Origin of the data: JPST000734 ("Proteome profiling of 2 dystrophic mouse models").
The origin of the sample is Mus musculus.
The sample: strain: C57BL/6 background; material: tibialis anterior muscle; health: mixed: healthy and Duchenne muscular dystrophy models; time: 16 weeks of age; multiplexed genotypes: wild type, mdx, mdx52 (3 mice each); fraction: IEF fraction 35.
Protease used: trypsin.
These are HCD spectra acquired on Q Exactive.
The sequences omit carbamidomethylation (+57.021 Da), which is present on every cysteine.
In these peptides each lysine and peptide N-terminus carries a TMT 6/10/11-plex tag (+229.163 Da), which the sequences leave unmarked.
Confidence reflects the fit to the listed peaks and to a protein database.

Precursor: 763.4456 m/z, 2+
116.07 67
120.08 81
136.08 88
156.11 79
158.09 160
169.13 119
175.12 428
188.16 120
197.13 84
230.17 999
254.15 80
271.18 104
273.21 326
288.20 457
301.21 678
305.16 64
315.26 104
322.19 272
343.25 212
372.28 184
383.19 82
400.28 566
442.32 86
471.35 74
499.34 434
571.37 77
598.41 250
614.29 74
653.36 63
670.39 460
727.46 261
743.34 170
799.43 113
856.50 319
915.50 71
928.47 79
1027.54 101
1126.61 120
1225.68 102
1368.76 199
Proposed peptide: AVVVEEPVGELR
How sure: secure
Chemical formula: C65[13C]4H117N16[15N]O21; Theoretical neutral mass: 1524.8714 Da; Mass error: +3.4 ppm; From protein: Phosphoribosylformylglycinamidine synthase (Pfas, Q5SUR0); Position in protein: 996-1007; Protein's organism: Mus musculus; Neutral mass: 1524.877 Da; Stretches of unproven order: P7-E10
Fragment matches:
116.07 67 ?
120.08 81 ?
136.08 88 ?
156.11 79 ?
158.09 160 y1-NH3+
169.13 119 internal PV-CO
175.12 428 y1+
188.16 120 ?
197.13 84 internal PV
230.17 999 intact tag
254.15 80 internal PVG
271.18 104 y2-NH3+
273.21 326 a1+
288.20 457 y2+
301.21 678 b1+
305.16 64 ?
315.26 104 ?
322.19 272 ?
343.25 212 ?
372.28 184 a2+
383.19 82 internal EPVG
400.28 566 b2+
442.32 86 ?
471.35 74 a3+
499.34 434 b3+
571.37 77 ?
598.41 250 b4+
614.29 74 ?
653.36 63 y6-NH3+
670.39 460 y6+
727.46 261 b5+
743.34 170 ?
799.43 113 y7+
856.50 319 b6+
915.50 71 ?
928.47 79 y8+
1027.54 101 y9+
1126.61 120 y10+
1225.68 102 y11+
1368.76 199 ?